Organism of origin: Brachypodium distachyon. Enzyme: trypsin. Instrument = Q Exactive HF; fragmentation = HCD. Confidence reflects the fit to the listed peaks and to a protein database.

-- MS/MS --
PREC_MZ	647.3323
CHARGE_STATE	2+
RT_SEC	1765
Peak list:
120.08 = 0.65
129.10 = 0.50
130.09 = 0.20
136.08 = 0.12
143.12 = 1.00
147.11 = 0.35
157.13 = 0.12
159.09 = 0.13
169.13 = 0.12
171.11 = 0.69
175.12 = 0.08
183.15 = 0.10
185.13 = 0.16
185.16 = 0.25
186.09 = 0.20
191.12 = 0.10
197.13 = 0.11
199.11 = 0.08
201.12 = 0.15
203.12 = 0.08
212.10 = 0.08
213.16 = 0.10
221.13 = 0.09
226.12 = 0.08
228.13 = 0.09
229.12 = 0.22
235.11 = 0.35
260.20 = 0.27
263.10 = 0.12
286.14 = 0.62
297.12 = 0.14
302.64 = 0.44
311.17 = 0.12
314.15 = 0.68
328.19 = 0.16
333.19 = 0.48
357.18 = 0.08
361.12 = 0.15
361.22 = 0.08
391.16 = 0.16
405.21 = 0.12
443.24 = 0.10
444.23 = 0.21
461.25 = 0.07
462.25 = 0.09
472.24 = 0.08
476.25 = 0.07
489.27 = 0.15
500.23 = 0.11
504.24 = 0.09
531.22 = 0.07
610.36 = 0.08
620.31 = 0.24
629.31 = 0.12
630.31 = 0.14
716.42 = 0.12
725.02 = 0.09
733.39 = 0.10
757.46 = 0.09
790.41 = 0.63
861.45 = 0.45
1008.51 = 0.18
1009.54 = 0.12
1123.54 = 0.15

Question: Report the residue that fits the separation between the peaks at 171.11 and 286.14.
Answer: The gap is 115.03, which matches aspartate (D), residue mass 115.03.

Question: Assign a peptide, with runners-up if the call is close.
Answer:
#1 GLDFAGLMNDIK (confident, 99%)

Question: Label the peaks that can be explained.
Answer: 120.08 -> imm F, 129.10 -> y1-H2O+, 130.09 -> y1-NH3+, 143.12 -> a2+, 147.11 -> y1+, 171.11 -> b2+, 201.12 -> internal LD-CO, 229.12 -> internal LD, 235.11 -> internal DF-CO, 260.20 -> y2+, 263.10 -> internal DF, 286.14 -> b3+, 361.12 -> internal MND, 391.16 -> internal DFAG, 472.24 -> y4-NH3+, 476.25 -> a5+, 489.27 -> y4+, 504.24 -> b5+, 620.31 -> y5+, 733.39 -> y6+, 790.41 -> y7+, 861.45 -> y8+, 1008.51 -> y9+, 1123.54 -> y10+

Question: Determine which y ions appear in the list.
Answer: y1, y2, y4, y5, y6, y7, y8, y9 and y10.

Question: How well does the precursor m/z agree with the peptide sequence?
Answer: That is an error of +5.1 ppm, since the calculated m/z is 647.3290.